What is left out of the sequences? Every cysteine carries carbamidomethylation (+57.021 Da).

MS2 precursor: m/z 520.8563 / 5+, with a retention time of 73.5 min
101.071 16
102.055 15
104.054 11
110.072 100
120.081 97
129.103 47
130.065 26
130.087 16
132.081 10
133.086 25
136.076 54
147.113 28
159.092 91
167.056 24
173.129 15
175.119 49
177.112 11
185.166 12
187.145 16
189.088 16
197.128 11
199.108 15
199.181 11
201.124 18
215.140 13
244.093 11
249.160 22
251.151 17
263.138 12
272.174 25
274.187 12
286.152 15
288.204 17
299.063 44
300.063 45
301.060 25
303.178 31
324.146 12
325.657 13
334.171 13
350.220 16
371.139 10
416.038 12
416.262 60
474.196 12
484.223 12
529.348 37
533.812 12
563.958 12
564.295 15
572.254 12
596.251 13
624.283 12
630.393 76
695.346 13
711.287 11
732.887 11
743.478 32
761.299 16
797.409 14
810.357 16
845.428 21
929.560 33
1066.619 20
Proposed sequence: VLHCNADTPEEMHHWITLLQR
Certainty: confident
Mods: only the fixed ones
Formula: C113H174N34O33S2
Calculated mass: 2599.2424 Da
Matched intensity: 50%
Protein's organism: Homo sapiens
Interpreted peaks: 175.12 is y1 | 303.18 is y2 | 416.26 is y3 | 529.35 is y4 | 630.39 is y5 | 743.48 is y6 | 929.56 is y7 | 1066.62 is y8 | 533.81 is y8++ | 845.43 is y13++ | 563.96 is y13+++ | 350.22 is b3 | 810.36 is b7 | 286.15 is y2-NH3 | 185.17 is a2 | 187.15 is int IT-CO | 197.13 is int IT-H2O | 199.11 is int TP | 215.14 is int IT | 251.15 is int LH | 324.15 is int HW | 101.07 is imm Q | 102.06 is imm E | 104.05 is imm M | 110.07 is imm H | 159.09 is imm W | 564.30 is y13+++ isotope

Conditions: Sample source (organism): Homo sapiens. Conditions of this sample: material: kidney tissue; method: LC-MS/MS, Q Exactive HF. Digestion was done with trypsin. Dissociation method: HCD.